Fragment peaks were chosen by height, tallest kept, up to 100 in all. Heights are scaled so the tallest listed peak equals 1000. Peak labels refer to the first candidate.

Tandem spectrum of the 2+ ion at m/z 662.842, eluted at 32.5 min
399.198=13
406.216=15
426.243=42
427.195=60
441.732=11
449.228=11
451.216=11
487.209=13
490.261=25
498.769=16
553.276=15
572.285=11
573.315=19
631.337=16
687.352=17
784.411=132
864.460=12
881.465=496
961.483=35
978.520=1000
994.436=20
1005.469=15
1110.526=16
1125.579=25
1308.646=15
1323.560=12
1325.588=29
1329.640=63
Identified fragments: 426.24: y4, 573.32: y5, 687.35: y6, 784.41: y7, 881.47: y8, 978.52: y9, 1125.58: y10, 961.48: y9-NH3, 427.20: b4-NH3, 553.28: internal-PPPNF
Candidate peptides:
1) QAFPPPNFPGPR [99%]
PTMs: none | Calculated mass: 1323.6724 Da | Matched intensity: 85% | Bonds covered: 7 of 11 | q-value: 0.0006 | Protein match: Protegrin 4 (NPG4, A0A287AFU9) | Residues: 146-157 | Stretches of unproven order: Q1-A2, P9-R12

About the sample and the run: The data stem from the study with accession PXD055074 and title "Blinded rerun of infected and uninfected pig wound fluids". Organism(s): Sus scrofa domesticus. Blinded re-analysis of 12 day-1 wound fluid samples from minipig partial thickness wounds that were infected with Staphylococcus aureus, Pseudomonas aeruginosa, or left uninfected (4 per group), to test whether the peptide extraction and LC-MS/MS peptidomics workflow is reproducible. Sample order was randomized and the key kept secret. Experimental condition: material: wound fluid from dressing; time: 24 hours post infection (day 1); extract: endogenous peptides (30 kDa filtrate). Digestion was done with trypsin. For these measurements the instrument was timsTOF HT.